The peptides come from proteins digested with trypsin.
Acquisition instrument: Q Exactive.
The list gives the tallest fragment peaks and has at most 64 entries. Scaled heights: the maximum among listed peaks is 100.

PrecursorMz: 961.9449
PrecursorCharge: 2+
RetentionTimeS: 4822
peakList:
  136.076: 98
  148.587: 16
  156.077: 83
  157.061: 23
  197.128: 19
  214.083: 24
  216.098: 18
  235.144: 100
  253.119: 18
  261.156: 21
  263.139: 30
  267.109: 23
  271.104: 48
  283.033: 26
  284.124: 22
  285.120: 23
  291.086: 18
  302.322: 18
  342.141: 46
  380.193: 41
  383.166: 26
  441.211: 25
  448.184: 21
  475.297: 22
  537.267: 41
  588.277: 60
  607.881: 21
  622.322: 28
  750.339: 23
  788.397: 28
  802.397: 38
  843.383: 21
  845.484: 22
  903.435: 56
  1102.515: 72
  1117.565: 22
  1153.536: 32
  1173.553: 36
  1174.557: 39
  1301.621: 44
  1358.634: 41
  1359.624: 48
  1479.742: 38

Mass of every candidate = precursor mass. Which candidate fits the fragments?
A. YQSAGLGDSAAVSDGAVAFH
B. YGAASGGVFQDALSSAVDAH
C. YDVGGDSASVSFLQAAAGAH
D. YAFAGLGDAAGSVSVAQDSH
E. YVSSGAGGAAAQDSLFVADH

(E)

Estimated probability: 99%
Fragment assignments: Imm-Y = 136.08; y1 = 156.08; int(SGA) = 216.10; a2 = 235.14; b2 = 263.14; y2 = 271.10; y3 = 342.14; y4 = 441.21; y5 = 588.28; b9 = 750.34; y7 = 788.40; y10 = 1102.52; y11 = 1173.55; y11 iso1 = 1174.56; y13 = 1301.62; y14 = 1358.63